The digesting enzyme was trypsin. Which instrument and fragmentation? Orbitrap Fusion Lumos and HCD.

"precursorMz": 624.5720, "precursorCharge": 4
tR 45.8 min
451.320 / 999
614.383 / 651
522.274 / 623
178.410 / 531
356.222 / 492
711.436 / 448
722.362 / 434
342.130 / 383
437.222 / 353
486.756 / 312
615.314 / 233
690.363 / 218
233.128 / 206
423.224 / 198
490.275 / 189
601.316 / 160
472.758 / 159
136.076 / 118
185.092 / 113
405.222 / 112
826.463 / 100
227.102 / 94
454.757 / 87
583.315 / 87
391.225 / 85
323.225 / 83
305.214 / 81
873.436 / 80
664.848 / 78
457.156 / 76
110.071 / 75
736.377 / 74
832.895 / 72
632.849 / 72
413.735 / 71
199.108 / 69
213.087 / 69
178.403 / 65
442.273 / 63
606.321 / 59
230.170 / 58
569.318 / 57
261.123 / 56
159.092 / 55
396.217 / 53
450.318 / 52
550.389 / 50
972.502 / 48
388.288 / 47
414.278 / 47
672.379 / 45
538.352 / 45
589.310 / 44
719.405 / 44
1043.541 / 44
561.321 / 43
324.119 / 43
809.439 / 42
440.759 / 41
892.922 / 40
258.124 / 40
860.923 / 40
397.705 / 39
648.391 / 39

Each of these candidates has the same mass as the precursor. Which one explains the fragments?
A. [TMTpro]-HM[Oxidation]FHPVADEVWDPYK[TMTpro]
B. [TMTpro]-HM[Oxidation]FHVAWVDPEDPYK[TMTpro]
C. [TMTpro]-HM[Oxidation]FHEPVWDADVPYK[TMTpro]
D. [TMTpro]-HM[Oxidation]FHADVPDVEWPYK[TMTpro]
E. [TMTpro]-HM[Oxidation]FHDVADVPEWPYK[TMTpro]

Option: B; peptide: [TMTpro]-HM[Oxidation]FHVAWVDPEDPYK[TMTpro]. A count of matched b and y ions gives 12 for A, 19 for B, 10 for C, 10 for D and 10 for E.

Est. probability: 0.99
Peak assignments:
451.320: y1
614.383: y2
522.274: b6(2+)
356.222: y3(2+)
711.436: y3
722.362: b9(2+)
342.130: int(DPE)
437.222: b4(2+)
486.756: b5(2+)
615.314: b7(2+)
233.128: int(PY-CO)
136.076: imm(Y)
185.092: int(DP-CO)
405.222: y4-NH3(2+)
826.463: y4
227.102: int(PE)
305.214: cleaved tag
873.436: b4
664.848: b8(2+)
457.156: int(DPED)
110.071: imm(H)
736.377: b3
413.735: y4(2+)
199.108: int(PE-CO)
213.087: int(DP)
442.273: b1
261.123: int(PY)
159.092: imm(W)
972.502: b5
414.278: a1
672.379: b3-CH4SO
589.310: b2
1043.541: b6
324.119: int(DPE-H2O)
809.439: y4-NH3
892.922: b12(2+)
258.124: int(AW)